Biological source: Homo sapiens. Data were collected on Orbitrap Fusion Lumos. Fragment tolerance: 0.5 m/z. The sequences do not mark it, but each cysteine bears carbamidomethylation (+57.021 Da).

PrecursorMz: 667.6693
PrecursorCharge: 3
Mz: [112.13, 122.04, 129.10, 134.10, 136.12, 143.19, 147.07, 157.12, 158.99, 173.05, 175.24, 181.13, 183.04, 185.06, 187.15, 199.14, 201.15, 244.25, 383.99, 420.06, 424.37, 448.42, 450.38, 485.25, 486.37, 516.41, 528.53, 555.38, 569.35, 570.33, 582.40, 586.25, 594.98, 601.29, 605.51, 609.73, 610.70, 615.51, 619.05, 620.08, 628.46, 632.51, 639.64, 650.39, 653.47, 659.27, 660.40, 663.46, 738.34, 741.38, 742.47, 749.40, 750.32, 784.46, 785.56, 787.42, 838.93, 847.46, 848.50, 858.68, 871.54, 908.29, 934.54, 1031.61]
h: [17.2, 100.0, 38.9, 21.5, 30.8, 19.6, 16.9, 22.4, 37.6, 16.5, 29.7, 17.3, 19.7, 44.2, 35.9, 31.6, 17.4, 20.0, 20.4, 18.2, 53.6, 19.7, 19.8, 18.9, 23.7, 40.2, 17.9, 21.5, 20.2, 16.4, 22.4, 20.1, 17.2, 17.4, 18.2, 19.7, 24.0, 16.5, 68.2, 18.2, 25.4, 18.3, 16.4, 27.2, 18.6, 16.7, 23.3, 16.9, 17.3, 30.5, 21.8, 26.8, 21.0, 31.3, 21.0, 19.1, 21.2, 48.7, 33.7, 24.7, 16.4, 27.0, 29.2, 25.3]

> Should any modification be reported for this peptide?
Yes. To be listed: phosphorylation on S15.

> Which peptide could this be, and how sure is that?
VSPSKSPSLSPSPPS[Phospho]PLEK
Probability correct: 0.99

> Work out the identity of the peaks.
147.07 -> y1, 486.37 -> y4, 653.47 -> y5, 847.46 -> y7, 424.37 -> y7++, 934.54 -> y8, 1031.61 -> y9, 516.41 -> y9++, 908.29 -> y17++, 187.15 -> b2, 129.10 -> y1-H2O, 555.38 -> y5-H3PO4, 749.40 -> y7-H3PO4 or b15-H2O++, 848.50 -> y7 13C

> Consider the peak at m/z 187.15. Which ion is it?
Peak m/z 187.15 -> b2: the first 2 residues (VS), charge 1+.